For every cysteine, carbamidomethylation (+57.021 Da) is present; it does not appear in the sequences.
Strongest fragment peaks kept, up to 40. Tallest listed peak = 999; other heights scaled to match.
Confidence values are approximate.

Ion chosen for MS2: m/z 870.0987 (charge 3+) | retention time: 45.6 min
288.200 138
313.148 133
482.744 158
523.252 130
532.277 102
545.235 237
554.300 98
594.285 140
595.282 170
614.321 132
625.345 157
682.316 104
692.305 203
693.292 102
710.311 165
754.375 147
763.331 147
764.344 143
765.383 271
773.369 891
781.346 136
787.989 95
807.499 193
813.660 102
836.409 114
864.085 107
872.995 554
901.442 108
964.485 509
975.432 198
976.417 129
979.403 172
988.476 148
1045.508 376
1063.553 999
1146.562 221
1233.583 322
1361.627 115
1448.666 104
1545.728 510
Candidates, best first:
1. LESGAHGIAQVPSGASTGSFEAHELR, probability 0.99
Elemental formula: C111H174N34O39
Monoisotopic mass: 2607.2677 Da
Error: +2.5 ppm
Matched intensity: 66%
Species: Synechocystis sp.
Explained peaks:
288.200 138 y2
313.148 133 internal PSGA
482.744 158 b10++
523.252 130 y9++
532.277 102 b11++
545.235 237 ?
554.300 98 y4
594.285 140 ?
595.282 170 b6
614.321 132 ?
625.345 157 y5
682.316 104 ?
692.305 203 ?
693.292 102 ?
710.311 165 ?
754.375 147 y6
763.331 147 ?
764.344 143 ?
765.383 271 b8
773.369 891 y15++
781.346 136 ?
787.989 95 ?
807.499 193 ?
813.660 102 ?
836.409 114 ?
864.085 107 p-H2O+++
872.995 554 ?
901.442 108 y7
964.485 509 b10
975.432 198 ?
976.417 129 ?
979.403 172 ?
988.476 148 y8
1045.508 376 y9
1063.553 999 b11
1146.562 221 y10
1233.583 322 y11
1361.627 115 y13
1448.666 104 y14
1545.728 510 y15

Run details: The sample analysed here came from Synechocystis sp. PCC 6803 substr. GT-S. Conditions of this sample: treatment: BS3 chemical cross-linking. enzyme=trypsin. Spectra from Q Exactive HF.